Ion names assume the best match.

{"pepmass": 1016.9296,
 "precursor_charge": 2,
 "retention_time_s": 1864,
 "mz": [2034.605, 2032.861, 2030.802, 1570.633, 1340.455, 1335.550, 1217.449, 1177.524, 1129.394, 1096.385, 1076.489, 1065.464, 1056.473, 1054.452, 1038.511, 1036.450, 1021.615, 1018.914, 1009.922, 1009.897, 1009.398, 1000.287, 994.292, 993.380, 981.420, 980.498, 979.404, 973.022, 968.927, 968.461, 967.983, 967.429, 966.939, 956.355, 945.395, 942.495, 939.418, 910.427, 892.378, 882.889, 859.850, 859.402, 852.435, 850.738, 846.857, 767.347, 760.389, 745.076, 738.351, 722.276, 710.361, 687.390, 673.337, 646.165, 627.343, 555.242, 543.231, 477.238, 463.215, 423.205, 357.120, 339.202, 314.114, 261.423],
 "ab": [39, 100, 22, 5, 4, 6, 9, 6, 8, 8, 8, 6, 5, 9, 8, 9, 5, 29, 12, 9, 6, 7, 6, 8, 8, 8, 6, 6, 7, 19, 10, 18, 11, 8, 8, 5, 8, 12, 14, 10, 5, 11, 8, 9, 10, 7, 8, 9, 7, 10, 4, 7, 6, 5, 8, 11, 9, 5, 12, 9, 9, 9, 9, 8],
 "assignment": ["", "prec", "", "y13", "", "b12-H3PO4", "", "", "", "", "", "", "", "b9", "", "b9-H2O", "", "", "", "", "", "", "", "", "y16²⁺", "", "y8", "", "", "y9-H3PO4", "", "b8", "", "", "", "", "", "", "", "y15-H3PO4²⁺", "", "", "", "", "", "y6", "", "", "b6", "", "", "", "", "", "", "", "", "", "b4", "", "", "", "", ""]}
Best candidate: AVEYFQDNSPDS[Phospho]PELNK
Match probability: 0.98
Precursor error: -0.8 ppm
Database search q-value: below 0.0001
Protein: Exocyst complex component 7 (EXOC7, Q9UPT5)
Location: 122-138
Protein's organism: Homo sapiens
Residues the ladder does not order: V2-Y4, F5-Q6, D7-N8, P10-D11, S12-K17

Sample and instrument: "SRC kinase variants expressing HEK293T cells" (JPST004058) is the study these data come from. Species sampled: Homo sapiens. Conditions of this sample: strain: HEK293T; material: cell lysate; extract: TiO2 phosphopeptide enrichment. Proteins were cut into peptides with trypsin.